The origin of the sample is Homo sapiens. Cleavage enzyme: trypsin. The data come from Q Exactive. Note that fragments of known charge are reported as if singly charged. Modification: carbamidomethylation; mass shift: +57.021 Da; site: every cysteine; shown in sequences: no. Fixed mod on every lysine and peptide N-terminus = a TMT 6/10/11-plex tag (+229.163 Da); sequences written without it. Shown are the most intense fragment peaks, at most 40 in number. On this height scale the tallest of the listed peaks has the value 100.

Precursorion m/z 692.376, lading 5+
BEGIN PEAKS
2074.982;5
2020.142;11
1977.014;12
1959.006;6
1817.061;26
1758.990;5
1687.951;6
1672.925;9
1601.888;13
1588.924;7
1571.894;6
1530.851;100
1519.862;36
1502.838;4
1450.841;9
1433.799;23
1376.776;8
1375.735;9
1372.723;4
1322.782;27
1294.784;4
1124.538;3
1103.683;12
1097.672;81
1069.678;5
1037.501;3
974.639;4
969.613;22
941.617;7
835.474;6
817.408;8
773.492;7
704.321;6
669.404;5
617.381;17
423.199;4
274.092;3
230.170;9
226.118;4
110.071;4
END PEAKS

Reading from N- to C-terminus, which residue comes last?
Lysine (K).

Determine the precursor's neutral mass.
3456.844 Da, i.e. (m/z − 1.00728) × 5.

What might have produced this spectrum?
DKAPVQPQQS[Phospho]PAAAPGGTDEKPSGK
Match confidence: 99%

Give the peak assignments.
226.12,int(QP)
230.17,cleaved tag
617.38,y4
773.49,b3
941.62,a5
969.61,b5
974.64,y5
1069.68,a6
1097.67,b6
1103.68,y6
1294.78,a8
1322.78,b8
1376.78,y9
1433.80,y10
1450.84,b9
1519.86,b10-98
1530.85,y11
1601.89,y12
1672.93,y13
1687.95,b12-98
1758.99,b13-98

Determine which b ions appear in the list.
b3, b5, b6, b8 and b9.

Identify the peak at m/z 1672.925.
Ion: y13. m/z: 1672.925. Corresponds to the last 13 residues (AAPGGTDEKPSGK), charge 1+.

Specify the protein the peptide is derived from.
26S proteasome non-ATPase regulatory subunit 2 (PSMD2, Q13200), residues 7 to 31.